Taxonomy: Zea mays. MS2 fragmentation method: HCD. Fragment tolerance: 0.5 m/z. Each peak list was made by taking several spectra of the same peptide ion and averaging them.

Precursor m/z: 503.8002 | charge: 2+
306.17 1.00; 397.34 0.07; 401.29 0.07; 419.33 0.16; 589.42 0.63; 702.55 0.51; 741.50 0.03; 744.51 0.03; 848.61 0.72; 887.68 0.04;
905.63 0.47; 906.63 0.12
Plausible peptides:
1. TGFLGLIGTK	0.99
Mods: none
Formula: C47H79N11O13
Explained intensity: 96%
Bond coverage: 6 of 9
Order taken from the database: G5-L6, G8-K10
Peak annotations: 848.61 -> y8, 905.63 -> y9, 306.17 -> b3, 419.33 -> b4, 589.42 -> b6, 702.55 -> b7, 887.68 -> y9-H2O, 741.50 -> b8-H2O, 906.63 -> y9 M+1